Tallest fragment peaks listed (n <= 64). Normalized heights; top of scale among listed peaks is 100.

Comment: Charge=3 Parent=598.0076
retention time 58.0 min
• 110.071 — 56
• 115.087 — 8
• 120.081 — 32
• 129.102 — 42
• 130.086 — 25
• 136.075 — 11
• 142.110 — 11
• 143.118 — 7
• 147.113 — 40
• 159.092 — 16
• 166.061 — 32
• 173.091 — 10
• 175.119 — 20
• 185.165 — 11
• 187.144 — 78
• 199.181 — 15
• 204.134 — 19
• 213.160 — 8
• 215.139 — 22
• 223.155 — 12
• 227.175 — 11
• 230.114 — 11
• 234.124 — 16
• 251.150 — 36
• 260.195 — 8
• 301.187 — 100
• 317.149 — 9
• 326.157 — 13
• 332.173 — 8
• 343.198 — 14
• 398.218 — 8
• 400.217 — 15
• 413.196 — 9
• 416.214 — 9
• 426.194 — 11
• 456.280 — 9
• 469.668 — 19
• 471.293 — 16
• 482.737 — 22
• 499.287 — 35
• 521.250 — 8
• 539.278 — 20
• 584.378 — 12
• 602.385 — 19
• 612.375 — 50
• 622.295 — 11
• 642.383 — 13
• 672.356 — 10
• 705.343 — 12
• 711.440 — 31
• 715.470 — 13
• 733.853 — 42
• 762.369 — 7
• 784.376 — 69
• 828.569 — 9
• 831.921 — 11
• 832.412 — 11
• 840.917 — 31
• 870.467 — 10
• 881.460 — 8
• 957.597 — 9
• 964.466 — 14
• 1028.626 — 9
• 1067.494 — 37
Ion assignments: 147.113 is y1; 260.195 is y2; 187.144 is y3++; 602.385 is y5; 715.470 is y6; 957.597 is y8; 1028.626 is y9; 251.150 is b2; 398.218 is b3; 332.173 is b5++; 964.466 is b8; 482.737 is b8++; 539.278 is b9++; 129.102 is y1-H2O; 130.086 is y1-NH3; 584.378 is y5-H2O; 223.155 is a2; 343.198 is ITQ internal; 413.196 is HFQ internal; 456.280 is LITQ internal; 110.071 is imm(H); 120.081 is imm(F)
Possible peptides:
- IHFQHTAELITQLIK 99%
PTMs: none
Molecular formula: C83H134N22O22
Calculated mass: 1791.0043 Da
Precursor error: -1.9 ppm
Intensity explained: 37%
Cleavages seen: 11 of 14
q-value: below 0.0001
Taxon: Oryctolagus cuniculus
Measured neutral mass: 1791.001 Da
Apparently also in the isolation window: KGDVVIVLTGWRPGSGFTNTMR (4+, m/z 598.57): 175.119 is y1; 400.217 is b4; 499.287 is b5; 521.250 is y4; 612.375 is b6; 622.295 is y5; 711.440 is b7; 1067.494 is y10

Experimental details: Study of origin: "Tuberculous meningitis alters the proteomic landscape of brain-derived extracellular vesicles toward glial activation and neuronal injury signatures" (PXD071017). Source species: Oryctolagus cuniculus. Conditions of this sample: material: brain-derived extracellular vesicles. Digest: trypsin. The instrument in this experiment was Orbitrap Exploris 240.